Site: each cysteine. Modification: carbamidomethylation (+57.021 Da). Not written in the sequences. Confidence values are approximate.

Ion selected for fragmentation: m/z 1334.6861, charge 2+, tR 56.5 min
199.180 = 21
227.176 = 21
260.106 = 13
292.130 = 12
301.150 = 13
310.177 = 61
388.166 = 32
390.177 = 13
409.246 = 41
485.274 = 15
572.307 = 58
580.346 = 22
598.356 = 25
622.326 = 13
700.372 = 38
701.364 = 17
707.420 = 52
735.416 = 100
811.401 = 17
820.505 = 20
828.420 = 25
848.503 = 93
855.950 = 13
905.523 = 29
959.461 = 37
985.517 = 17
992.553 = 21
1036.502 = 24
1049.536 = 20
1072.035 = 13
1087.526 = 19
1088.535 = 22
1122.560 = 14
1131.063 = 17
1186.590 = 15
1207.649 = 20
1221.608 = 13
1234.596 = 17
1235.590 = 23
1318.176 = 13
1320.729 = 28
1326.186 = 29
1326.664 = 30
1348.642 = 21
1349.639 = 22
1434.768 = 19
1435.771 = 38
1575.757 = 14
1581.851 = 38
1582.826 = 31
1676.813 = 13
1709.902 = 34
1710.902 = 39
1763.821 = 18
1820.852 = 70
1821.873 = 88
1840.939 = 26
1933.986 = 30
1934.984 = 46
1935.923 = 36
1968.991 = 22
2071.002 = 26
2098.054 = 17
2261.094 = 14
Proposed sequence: LLATQAHLGSTNLNFQMQQYVYK, near certain
PTMs: none; Elemental formula: C120H186N32O35S; Calculated monoisotopic mass: 2667.3479 Da; Mass error: +3.6 ppm; Explained intensity: 75%; Backbone bonds with an ion: 17 of 22; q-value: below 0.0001; Precursor neutral mass: 2667.358 Da; Order not shown by the fragments: A3-A6, Y22-K23
Annotation: 199.180: a2; 227.176: b2; 260.106: int QM; 292.130: int QY; 301.150: int ATQ; 310.177: y2; 388.166: int QMQ; 390.177: int NFQ; 409.246: y3; 572.307: y4; 580.346: b6-18; 598.356: b6; 700.372: y5; 707.420: a7; 735.416: b7; 811.401: y6-17; 820.505: a8; 828.420: y6; 848.503: b8; 905.523: b9; 959.461: y7; 992.553: b10; 1087.526: y8; 1088.535: y8 13C; 1207.649: b12; 1221.608: y21^2; 1234.596: y9; 1235.590: y9 13C; 1320.729: b13; 1326.186: p-17^2; 1348.642: y10; 1349.639: y10 13C; 1434.768: b14; 1575.757: y12; 1581.851: b15; 1676.813: y13; 1709.902: b16; 1710.902: b16 13C; 1763.821: y14; 1820.852: y15; 1840.939: b17; 1933.986: y16; 1934.984: y16 13C; 1968.991: b18; 2071.002: y17

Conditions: Digested with trypsin. Peptides were fragmented with HCD.